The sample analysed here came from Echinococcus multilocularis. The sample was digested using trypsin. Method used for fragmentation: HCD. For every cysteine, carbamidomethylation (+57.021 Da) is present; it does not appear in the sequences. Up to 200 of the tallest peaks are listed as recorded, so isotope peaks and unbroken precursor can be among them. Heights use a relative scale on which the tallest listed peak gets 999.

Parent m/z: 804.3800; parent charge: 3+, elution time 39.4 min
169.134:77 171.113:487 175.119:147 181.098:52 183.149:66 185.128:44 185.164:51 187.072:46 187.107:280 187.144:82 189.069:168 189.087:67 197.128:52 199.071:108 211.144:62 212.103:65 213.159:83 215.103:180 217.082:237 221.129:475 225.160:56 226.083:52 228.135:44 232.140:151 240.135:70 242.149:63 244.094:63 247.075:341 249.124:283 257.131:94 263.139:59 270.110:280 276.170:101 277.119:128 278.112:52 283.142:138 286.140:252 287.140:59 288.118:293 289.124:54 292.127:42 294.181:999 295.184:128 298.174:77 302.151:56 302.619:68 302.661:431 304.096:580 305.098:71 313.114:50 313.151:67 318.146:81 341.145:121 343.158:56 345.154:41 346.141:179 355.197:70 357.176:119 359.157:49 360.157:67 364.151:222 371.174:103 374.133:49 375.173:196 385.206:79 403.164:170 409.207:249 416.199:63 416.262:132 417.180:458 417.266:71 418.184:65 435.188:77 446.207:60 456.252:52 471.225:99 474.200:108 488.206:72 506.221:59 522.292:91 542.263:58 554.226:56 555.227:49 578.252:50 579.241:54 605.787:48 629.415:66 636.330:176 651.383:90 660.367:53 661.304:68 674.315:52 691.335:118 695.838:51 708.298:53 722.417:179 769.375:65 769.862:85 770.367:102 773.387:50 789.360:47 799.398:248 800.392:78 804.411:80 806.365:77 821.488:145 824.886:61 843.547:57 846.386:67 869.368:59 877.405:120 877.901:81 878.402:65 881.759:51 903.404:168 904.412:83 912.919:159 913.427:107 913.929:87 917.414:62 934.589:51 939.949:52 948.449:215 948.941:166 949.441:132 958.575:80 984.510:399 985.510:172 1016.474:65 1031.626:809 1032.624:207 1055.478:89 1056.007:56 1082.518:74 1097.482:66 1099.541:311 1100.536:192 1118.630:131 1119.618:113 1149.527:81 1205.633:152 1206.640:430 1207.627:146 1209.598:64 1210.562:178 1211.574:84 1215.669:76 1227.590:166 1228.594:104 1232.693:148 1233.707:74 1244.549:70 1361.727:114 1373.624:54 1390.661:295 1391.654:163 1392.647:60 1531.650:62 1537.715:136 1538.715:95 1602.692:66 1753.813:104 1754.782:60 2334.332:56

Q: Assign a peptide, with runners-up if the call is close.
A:
- IGMDVAASEFYQDGKYNLDFK	99%

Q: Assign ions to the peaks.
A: 171.113 = b2, 242.149 = VAA internal, 270.110 = ASE-H2O internal, 276.170 = y2-H2O, 286.140 = DVA internal, 287.140 = DVA internal M+1, 288.118 = ASE internal, 289.124 = ASE internal M+1, 294.181 = y2, 295.184 = y2 M+1, 302.151 = b3, 304.096 = GMD internal, 305.098 = GMD internal M+1, 343.158 = NLD internal, 346.141 = MDV internal, 357.176 = DVAA internal, 359.157 = AASE internal, 364.151 = SEF internal, 403.164 = GMDV internal, 409.207 = y3, 417.180 = b4, 418.184 = b4 M+1, 435.188 = ASEF internal, 506.221 = YNLD internal, 522.292 = y4, 554.226 = FYQD internal, 605.787 = y10-NH3^2, 636.330 = y5, 695.838 = y11^2, 769.375 = y12^2, 799.398 = y6, 824.886 = y13-H2O^2, 877.405 = y14^2, 877.901 = y14^2 M+1, 878.402 = y14^2 M+2, 912.919 = y15^2, 913.427 = y15^2 M+1, 913.929 = y15^2 M+2, 948.449 = y16^2, 984.510 = y8, 985.510 = y8 M+1, 1055.478 = y18^2, 1082.518 = y9-NH3, 1099.541 = y9, 1100.536 = y9 M+1, 1149.527 = y20^2, 1209.598 = y10-H2O, 1210.562 = y10-NH3, 1211.574 = y10-NH3 M+1, 1227.590 = y10, 1228.594 = y10 M+1, 1373.624 = y11-NH3, 1390.661 = y11, 1391.654 = y11 M+1, 1392.647 = y11 M+2, 1537.715 = y12, 1538.715 = y12 M+1, 1753.813 = y14

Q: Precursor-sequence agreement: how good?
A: Referenced to the computed m/z of 804.3790, the error is +1.3 ppm.

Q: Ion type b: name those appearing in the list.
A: b2, b3 and b4.